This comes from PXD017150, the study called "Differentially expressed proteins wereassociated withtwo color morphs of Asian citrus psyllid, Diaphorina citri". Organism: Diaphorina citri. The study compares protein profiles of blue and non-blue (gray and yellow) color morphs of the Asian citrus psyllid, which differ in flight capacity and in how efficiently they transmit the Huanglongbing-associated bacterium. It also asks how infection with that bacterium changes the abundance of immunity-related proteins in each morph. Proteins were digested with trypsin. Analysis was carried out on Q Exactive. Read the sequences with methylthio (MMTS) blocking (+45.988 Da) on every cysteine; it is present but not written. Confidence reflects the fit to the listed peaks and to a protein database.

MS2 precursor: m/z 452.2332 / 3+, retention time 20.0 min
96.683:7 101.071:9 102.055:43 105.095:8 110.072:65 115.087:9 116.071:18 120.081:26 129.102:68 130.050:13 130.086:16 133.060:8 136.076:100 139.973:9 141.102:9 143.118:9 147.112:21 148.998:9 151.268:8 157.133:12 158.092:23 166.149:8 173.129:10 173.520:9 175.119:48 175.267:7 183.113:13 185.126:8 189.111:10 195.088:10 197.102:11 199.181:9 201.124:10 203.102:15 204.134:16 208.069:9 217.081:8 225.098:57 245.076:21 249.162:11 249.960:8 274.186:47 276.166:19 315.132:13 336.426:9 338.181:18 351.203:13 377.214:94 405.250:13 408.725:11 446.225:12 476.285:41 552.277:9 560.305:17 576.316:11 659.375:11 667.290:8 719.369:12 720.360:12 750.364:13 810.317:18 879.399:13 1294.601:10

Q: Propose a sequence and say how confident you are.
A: KYLTEDEVTTR
Match confidence: 0.99

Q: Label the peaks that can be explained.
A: 102.055 imm. E, 136.076 imm. Y, 158.092 y1-NH3, 175.119 y1, 189.111 y3 2+, 276.166 y2, 377.214 y3, 405.250 b3, 446.225 prec-H2O 3+, 476.285 y4, 720.360 y6, 750.364 b6, 879.399 b7